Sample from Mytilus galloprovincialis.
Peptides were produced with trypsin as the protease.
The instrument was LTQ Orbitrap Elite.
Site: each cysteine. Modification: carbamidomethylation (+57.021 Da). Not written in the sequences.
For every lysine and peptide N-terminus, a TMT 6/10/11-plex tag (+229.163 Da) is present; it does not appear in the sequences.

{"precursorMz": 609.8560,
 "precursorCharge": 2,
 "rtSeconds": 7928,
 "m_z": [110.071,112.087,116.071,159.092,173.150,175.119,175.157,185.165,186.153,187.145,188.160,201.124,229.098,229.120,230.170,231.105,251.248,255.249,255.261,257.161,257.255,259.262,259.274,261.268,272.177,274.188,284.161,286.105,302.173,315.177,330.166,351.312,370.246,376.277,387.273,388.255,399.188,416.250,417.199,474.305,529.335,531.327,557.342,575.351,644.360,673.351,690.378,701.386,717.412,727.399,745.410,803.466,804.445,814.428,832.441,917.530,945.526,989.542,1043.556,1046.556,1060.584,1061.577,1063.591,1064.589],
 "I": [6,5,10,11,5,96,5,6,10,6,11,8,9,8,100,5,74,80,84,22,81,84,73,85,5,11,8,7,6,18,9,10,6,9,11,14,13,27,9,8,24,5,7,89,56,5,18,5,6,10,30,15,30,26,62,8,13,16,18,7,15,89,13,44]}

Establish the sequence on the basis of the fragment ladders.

The neutral mass of the precursor (m/z 609.8560, 2+) is 1217.697 Da.

y series | from C-terminus | start H2O + H+ (19.018):
y1 175.119: +156.101 = R
y2 274.188: +99.069 = V
y3 387.273: +113.085 = L/I
y4 474.305: +87.032 = S
y5 575.351: +101.046 = T
y6 690.378: +115.027 = D
y7 803.466: +113.088 = L/I
Beyond the last y ion, up to the whole peptide (MH+): 415.24 = W with the terminal +229.16

From the N-terminus, the b series, with one proton (1.007) as its origin:
b1 416.250: +415.243 = W with the terminal +229.16
b2 529.335: +113.085 = L/I
b3 644.360: +115.025 = D
b4 745.410: +101.050 = T
b5 832.441: +87.031 = S
b6 945.526: +113.085 = L/I
(MH+ - H2O) less the final b ion: 255.17 = a gap that may be R + V (this step gives no order)

The peptide matched here is WLDTSLVR; its mass is calculated as 1217.697 Da. The mass differences alone cannot distinguish L from I.

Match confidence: 99%
Annotation:
y1	175.12
y2	274.19
y3	387.27
y4	474.31
y5	575.35
y6	690.38
y7	803.47
b1	416.25
b2	529.34
b3	644.36
b4	745.41
b5	832.44
b6	945.53
y2-NH3	257.16
y3-NH3	370.25
y5-H2O	557.34
y6-NH3	673.35
b4-H2O	727.40
b5-H2O	814.43
a1	388.26
a4	717.41
a5	804.45
a6	917.53
int(TSL-H2O)	284.16
int(TSL)	302.17
int(LDT)	330.17
int(LDTS)	417.20
immonium R-NH3	112.09
immonium W	159.09
whole tag	230.17